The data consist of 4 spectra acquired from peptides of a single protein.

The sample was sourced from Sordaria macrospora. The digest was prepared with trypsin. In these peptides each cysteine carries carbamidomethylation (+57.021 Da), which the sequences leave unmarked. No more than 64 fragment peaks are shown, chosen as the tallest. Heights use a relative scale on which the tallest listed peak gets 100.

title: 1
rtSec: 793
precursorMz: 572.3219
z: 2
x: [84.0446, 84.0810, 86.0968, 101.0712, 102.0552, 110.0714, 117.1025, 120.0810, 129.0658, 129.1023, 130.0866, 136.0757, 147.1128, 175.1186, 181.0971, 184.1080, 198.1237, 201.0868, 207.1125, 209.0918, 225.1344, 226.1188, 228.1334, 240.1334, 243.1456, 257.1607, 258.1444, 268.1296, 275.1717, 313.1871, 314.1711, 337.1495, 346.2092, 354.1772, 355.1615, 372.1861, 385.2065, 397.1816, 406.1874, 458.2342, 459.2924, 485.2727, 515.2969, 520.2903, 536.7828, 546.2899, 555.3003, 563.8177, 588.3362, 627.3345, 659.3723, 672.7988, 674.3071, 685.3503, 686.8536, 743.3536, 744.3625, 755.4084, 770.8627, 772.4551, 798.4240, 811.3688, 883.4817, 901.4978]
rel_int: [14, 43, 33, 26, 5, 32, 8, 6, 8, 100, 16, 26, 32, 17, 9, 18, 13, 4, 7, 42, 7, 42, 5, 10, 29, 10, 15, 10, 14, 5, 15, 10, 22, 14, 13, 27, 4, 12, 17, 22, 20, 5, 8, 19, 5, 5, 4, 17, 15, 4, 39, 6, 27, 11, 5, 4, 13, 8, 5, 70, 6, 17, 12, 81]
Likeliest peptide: NKELAELAQK
Estimated probability: 0.99
Fragment ions:
147.1128 y1
275.1717 y2
346.2092 y3
459.2924 y4
588.3362 y5
659.3723 y6
772.4551 y7
901.4978 y8
515.2969 y9++
243.1456 b2
372.1861 b3
485.2727 b4
685.3503 b6
129.1023 y1-H2O
130.0866 y1-NH3
257.1607 y2-H2O
258.1444 y2-NH3
883.4817 y8-H2O
225.1344 b2-H2O
226.1188 b2-NH3
354.1772 b3-H2O
355.1615 b3-NH3
201.0868 int. AE
313.1871 int. LAQ
314.1711 int. ELA
385.2065 int. AELA
84.0446 immonium E-H2O
84.0810 immonium K-NH3
86.0968 immonium L/I
101.0712 immonium Q
102.0552 immonium E

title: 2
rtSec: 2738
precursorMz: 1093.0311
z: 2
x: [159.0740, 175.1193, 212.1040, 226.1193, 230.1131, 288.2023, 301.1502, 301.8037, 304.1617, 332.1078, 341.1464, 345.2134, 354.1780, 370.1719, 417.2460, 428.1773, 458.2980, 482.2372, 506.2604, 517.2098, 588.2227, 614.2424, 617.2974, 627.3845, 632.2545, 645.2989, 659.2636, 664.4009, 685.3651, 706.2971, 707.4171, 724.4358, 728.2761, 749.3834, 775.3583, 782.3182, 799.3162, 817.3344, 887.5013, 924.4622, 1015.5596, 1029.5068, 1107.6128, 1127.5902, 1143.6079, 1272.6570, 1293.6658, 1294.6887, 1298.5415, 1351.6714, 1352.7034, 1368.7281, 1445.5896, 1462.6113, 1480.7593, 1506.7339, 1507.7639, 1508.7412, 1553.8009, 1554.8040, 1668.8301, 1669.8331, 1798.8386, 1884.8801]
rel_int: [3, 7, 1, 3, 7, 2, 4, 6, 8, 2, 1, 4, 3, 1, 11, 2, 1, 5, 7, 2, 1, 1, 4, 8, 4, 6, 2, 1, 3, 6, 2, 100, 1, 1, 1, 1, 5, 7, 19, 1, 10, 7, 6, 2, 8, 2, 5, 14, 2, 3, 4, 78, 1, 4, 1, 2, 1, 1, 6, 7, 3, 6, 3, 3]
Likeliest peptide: SAAASEDGQPQQQYPPLIER
Estimated probability: 0.99
Fragment ions:
175.1193 y1
304.1617 y2
417.2460 y3
627.3845 y5
724.4358 y6
887.5013 y7
1015.5596 y8
1143.6079 y9
1368.7281 y11
1553.8009 y13
1668.8301 y14
1884.8801 y16
159.0740 b2
230.1131 b3
301.1502 b4
632.2545 b7
817.3344 b9
1298.5415 b13
707.4171 y6-NH3
212.1040 b3-H2O
370.1719 b5-H2O
614.2424 b7-H2O
799.3162 b9-H2O
226.1193 int. QP
332.1078 int. SED
354.1780 int. QPQ
482.2372 int. QPQQ
645.2989 int. PQQQY
1554.8040 y13 iso1
1669.8331 y14 iso1

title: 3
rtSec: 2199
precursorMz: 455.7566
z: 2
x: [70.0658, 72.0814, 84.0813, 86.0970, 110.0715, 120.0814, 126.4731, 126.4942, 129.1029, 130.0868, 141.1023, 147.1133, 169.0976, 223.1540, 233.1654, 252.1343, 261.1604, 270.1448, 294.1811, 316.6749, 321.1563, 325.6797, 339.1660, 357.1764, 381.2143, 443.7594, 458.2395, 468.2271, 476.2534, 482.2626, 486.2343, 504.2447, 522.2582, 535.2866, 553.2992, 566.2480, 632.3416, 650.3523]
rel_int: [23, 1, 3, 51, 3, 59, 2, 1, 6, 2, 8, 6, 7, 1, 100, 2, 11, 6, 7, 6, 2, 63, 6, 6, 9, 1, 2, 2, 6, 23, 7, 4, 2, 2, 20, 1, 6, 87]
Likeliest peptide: FIPATSFK
Estimated probability: 0.99
Fragment ions:
147.1133 y1
294.1811 y2
381.2143 y3
482.2626 y4
553.2992 y5
650.3523 y6
325.6797 y6++
261.1604 b2
129.1029 y1-H2O
130.0868 y1-NH3
535.2866 y5-H2O
632.3416 y6-H2O
316.6749 y6-H2O++
233.1654 a2
141.1023 int. PA-CO
169.0976 int. PA
252.1343 int. PAT-H2O
270.1448 int. PAT
357.1764 int. PATS
504.2447 int. PATSF
70.0658 immonium P
84.0813 immonium K-NH3
86.0970 immonium L/I
120.0814 immonium F

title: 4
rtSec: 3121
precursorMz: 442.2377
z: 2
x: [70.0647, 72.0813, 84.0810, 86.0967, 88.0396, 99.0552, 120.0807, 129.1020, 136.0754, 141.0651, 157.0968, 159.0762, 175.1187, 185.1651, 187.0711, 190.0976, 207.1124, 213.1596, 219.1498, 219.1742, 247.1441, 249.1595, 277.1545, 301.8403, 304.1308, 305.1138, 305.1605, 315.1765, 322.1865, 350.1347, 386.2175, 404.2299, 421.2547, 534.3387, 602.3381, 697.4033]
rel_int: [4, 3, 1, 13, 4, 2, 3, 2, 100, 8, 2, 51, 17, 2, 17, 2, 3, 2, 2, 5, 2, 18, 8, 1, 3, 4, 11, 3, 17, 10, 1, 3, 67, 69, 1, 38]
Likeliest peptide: DAYLVFR
Estimated probability: 0.99
Fragment ions:
175.1187 y1
322.1865 y2
421.2547 y3
534.3387 y4
697.4033 y5
187.0711 b2
350.1347 b3
305.1605 y2-NH3
404.2299 y3-NH3
88.0396 a1
159.0762 a2
185.1651 int. LV-CO
213.1596 int. LV
219.1498 int. VF-CO
247.1441 int. VF
249.1595 int. YL-CO
277.1545 int. YL
72.0813 immonium V
86.0967 immonium L/I
120.0807 immonium F
136.0754 immonium Y

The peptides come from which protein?
SEC7 domain-containing protein (SMACR_09048, A0A8S8ZE57).